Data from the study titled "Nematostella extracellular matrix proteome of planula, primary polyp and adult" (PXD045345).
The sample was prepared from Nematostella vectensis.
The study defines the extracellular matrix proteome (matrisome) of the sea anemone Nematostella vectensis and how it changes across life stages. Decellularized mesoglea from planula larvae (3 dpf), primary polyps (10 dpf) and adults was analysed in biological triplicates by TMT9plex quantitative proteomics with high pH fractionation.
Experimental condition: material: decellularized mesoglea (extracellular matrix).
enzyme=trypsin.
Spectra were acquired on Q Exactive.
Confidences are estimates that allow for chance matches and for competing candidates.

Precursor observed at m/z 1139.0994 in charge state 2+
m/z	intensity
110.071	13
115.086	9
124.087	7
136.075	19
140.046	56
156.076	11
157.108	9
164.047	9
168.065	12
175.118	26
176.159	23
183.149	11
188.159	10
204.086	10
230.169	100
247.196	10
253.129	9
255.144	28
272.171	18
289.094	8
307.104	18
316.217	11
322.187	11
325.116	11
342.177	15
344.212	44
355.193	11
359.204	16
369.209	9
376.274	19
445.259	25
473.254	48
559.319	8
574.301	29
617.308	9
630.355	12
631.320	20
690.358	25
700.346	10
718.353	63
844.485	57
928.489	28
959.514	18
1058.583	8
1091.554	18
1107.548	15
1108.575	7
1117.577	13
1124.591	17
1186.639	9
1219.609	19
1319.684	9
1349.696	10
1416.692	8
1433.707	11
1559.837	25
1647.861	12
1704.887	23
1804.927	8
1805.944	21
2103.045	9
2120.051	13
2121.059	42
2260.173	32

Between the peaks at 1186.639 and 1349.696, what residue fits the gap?
Gap 163.057: tyrosine (Y), residue mass 163.063.

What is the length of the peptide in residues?
Residues: 19.

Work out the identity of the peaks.
175.12 (y1 +R) | 272.17 (y2 +P) | 359.20 (y3 +S) | 559.32 (y5 +SI) | 630.36 (y6 +A) | 844.49 (y8 +TL) | 959.51 (y9 +D) | 1058.58 (y10 +V) | 1186.64 (y11 +Q) | 1349.70 (y12 +Y) | 1559.84 (y14 +PL) | 1804.93 (y17 +TGS) | 344.21 (b1 +(tmt)-N) | 473.25 (b2 +E) | 574.30 (b3 +T) | 631.32 (b4 +G) | 718.35 (b5 +S) | 928.49 (b7 +PL) | 1091.55 (b8 +Y) | 1219.61 (b9 +Q) | 1433.71 (b11 +VD) | 157.11 (y1-H2O) | 255.14 (y2-NH3) | 342.18 (y3-NH3) | 700.35 (b5-H2O) | 316.22 (a1) | 445.26 (a2) | 690.36 (a5) | 355.19 (int GSPL) | 136.08 (Imm-Y) | 230.17 (intact tag)

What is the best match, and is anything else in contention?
{"(tmt)-NETGSPLYQVDTLASISPR": "almost certain"}

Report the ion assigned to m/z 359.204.
The peak at m/z 359.204 belongs to y3, i.e. the last 3 residues (SPR), charge 1+.

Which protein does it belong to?
Uncharacterized protein (NEMVEDRAFT_v1g204542, A7RZP7), residues 23 to 41.

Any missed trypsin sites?
None.

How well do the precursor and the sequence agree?
The m/z should be 1139.0998 in theory, so the error is -0.4 ppm.